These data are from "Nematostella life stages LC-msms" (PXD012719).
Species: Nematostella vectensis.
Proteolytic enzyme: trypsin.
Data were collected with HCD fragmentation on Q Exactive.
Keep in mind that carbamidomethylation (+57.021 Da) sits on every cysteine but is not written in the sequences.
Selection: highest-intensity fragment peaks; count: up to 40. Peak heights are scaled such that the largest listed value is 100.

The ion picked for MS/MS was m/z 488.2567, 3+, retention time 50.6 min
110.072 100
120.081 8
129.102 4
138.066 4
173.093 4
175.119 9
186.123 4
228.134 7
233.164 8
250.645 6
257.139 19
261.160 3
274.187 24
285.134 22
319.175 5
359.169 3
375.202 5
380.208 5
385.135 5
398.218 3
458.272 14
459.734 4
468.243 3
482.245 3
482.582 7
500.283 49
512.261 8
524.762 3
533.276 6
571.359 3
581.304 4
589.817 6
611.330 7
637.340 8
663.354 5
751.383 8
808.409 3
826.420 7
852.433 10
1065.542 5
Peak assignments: 110.072 (immonium H), 500.283 (y4), 274.187 (y2), 285.134 (b2), 257.139 (a2), 852.433 (y7), 175.119 (y1), 512.261 (b4), 120.081 (immonium F), 233.164 (int FI-28), 637.340 (y5), 751.383 (y6), 826.420 (b7), 482.582 (prec-17(3+)), 611.330 (b5), 228.134 (int IN), 533.276 (y9(2+)), 250.645 (y4(2+)), 589.817 (y10(2+)), 319.175 (y5(2+)), 663.354 (y11(2+)), 380.208 (b3-18), 375.202 (int FIN), 1065.542 (y9), 581.304 (y10-17(2+)), 524.762 (y9-17(2+)), 482.245 (b8(2+)), 808.409 (b7-18), 398.218 (b3), 261.160 (int FI)
First choice: HFINVTNHPEVR
ID confidence: near certain
Other possibilities: -
Mods: none | Calculated monoisotopic mass: 1461.7477 Da | Bond coverage: 10 of 11 | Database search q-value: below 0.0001 | Protein: Vitellogenin (NEMVEDRAFT_v1g205229, A7S177) | Residues: 620-631 | Taxon: Nematostella vectensis | Measured neutral mass: 1461.748 Da